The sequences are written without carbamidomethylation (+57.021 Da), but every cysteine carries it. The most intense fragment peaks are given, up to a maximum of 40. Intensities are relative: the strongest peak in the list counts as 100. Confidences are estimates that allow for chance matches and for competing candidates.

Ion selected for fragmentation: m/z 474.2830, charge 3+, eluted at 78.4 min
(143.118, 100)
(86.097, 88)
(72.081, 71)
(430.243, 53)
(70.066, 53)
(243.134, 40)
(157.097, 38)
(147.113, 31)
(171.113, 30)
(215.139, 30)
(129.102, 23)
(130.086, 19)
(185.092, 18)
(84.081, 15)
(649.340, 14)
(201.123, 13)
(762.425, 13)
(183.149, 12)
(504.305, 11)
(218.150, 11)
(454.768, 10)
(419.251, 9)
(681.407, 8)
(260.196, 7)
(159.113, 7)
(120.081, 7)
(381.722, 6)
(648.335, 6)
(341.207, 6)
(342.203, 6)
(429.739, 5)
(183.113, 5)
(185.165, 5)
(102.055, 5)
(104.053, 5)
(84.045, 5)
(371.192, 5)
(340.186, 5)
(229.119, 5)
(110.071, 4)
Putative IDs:
#1 AVLEVAGVHNVLAK picked at isotope +1 (0.90)
Modifications: none | Molecular formula: C64H110N18O18 | Share of listed intensity explained: 72% | Observed mass: 1419.827 Da (M+1 peak)
Labelled peaks:
- 143.12: a2+
- 86.10: imm L/I
- 72.08: imm V
- 243.13: internal LE
- 157.10: internal GV
- 147.11: y1+
- 171.11: b2+
- 215.14: internal LE-CO
- 129.10: y1-H2O+
- 130.09: y1-NH3+
- 84.08: imm K-NH3
- 201.12: y2-NH3+
- 504.31: y10++
- 218.15: y2+
- 454.77: y9++
- 419.25: y8++
- 681.41: y6+
- 341.21: y6++
- 342.20: internal VLE
- 102.06: imm E
- 84.05: imm E-H2O
- 229.12: internal EV
- 110.07: imm H

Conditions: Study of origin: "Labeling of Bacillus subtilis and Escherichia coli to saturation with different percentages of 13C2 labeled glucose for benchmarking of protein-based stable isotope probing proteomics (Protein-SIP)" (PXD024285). Organisms in this study: Escherichia coli and Bacillus subtilis subsp. subtilis 6051-HGW. Cell pellets lysed in SDS/DTT buffer at 95 °C, FASP tryptic digestion; 400-800 ng peptides on C18 precolumn and 50 cm PepMap C18 column, 140 min gradient, Q Exactive Plus, MS1 resolution 70,000, data-dependent MS/MS. The sample: strain: K12; material: cells; medium: M9 minimal medium with glucose; treatment: glucose-2-13C labeling; dose: 0% 13C2 glucose (natural abundance). The proteins had been digested by trypsin. Mass spectrometer: Q Exactive Plus. Fragmentation method: HCD.